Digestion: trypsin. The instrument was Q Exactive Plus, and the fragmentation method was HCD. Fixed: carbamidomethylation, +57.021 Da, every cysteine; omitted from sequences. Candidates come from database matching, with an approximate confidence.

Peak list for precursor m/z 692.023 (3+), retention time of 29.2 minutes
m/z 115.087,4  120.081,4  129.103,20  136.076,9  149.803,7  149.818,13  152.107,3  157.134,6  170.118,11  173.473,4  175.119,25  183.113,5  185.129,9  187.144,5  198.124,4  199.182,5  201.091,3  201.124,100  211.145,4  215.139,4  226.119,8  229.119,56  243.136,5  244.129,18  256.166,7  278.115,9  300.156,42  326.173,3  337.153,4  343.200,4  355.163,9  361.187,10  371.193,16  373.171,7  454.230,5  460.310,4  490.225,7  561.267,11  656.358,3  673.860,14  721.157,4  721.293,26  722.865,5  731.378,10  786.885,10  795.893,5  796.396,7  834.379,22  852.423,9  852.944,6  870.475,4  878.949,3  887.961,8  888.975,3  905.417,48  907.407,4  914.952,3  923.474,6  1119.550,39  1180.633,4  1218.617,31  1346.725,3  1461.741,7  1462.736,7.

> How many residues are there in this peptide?
Residue count: 18.

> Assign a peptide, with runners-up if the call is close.
  DLAALEDKVK(+86.04)ALCAEADR (90%)

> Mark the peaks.
175.12,y1 +R
361.19,y3 +AD
490.23,y4 +E
561.27,y5 +A
721.29,y6 +C
834.38,y7 +L
905.42,y8 +A
1119.55,y9 +K(+86.04)
1218.62,y10 +V
1346.73,y11 +K
673.86,y11²⁺
1461.74,y12 +D
731.38,y12²⁺
795.89,y13²⁺ +E
887.96,y15²⁺ +AL
923.47,y16²⁺ +A
229.12,b2 +DL
300.16,b3 +A
371.19,b4 +A
722.87,y12-NH3²⁺
786.89,y13-H2O²⁺
878.95,y15-H2O²⁺
201.12,a2
343.20,a4
157.13,int LA-CO
185.13,int LA
215.14,int LE-CO
243.14,int LE
244.13,int DK
256.17,int LAA
355.16,int EDK-H2O
373.17,int EDK
796.40,y13²⁺ 13C
1462.74,y12 13C